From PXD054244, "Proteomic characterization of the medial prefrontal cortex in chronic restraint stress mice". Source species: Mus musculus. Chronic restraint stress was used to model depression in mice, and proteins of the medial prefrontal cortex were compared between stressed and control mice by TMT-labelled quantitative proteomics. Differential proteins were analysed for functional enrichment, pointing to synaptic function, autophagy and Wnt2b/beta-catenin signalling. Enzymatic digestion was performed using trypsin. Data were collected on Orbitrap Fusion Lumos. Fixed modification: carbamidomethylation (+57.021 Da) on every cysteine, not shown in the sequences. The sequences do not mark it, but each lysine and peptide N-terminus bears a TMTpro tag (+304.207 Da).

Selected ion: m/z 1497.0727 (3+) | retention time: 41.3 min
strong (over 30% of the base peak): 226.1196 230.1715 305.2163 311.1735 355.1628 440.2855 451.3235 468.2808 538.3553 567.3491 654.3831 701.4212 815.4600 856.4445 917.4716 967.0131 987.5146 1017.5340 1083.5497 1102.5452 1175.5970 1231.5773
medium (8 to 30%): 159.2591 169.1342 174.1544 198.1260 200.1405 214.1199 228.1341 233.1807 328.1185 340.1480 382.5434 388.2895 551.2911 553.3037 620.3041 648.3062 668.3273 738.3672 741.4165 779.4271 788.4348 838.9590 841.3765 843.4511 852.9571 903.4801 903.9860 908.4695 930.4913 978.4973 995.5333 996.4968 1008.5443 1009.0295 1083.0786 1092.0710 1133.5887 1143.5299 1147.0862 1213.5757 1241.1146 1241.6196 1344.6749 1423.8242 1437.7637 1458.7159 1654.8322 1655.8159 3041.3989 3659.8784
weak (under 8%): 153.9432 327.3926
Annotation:
451.3235: y1
538.3553: y2
701.4212: y3
815.4600: y4
930.4913: y5
987.5146: y6
1102.5452: y7
1231.5773: y8
1344.6749: y9
1458.7159: y10
1654.8322: y12
468.2808: b1
567.3491: b2
654.3831: b3
741.4165: b4
856.4445: b5
788.4348: b9++
852.9571: b10++
917.4716: b11++
967.0131: b12++
1017.5340: b13++
1147.0862: b15++
1175.5970: b16++
1241.1146: b17++
1213.5757: y8-H2O
996.4968: b7-H2O
779.4271: b9-H2O++
908.4695: b11-H2O++
1009.0295: b13-NH3++
440.2855: a1
198.1260: internal PQ-CO
200.1405: internal NI-CO
214.1199: internal VN
226.1196: internal PQ
228.1341: internal NI
311.1735: internal PVN
355.1628: internal PQE
553.3037: internal PVNIE
668.3273: internal PVNIED
305.2163: whole tag
1241.6196: b17++ iso1
Likeliest peptide: YVSSDGTEKEEVTMQGMPQEPVNIEDGDNYSK (firm)
Formula: C173[13C]21H305N41[15N]6O69S2
Bond coverage: 24 of 31
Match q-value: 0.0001
Taxon: Mus musculus